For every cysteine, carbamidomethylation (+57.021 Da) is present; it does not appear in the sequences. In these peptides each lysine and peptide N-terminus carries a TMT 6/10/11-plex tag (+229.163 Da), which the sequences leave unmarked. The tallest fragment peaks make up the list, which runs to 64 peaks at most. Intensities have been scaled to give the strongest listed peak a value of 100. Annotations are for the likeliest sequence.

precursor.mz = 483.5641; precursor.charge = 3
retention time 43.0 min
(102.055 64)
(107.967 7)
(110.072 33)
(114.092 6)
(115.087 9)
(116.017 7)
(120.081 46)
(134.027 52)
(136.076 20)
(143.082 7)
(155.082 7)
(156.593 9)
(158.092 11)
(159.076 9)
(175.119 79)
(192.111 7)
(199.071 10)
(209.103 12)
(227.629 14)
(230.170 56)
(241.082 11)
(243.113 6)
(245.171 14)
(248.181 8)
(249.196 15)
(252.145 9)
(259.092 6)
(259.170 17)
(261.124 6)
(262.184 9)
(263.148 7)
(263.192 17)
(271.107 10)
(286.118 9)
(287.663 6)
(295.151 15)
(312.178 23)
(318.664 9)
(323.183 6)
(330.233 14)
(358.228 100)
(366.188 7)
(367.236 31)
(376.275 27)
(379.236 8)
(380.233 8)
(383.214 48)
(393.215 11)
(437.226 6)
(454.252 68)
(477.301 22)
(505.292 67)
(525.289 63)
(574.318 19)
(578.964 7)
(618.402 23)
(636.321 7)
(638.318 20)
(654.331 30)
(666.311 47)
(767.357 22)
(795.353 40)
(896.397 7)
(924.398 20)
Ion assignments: nothing assigned
Possible identities: not identified
Observed mass: 1447.670 Da

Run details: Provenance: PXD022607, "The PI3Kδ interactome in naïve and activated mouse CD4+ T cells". The biological material was derived from Mus musculus. Conditions of this sample: material: CD4+ T cell blasts; extract: streptavidin affinity purification; mixed: p110δ-AviTag vs control pull-down, unstimulated vs TCR-stimulated. Proteolysis: trypsin. MS instrument: Q Exactive Plus | fragmentation: HCD.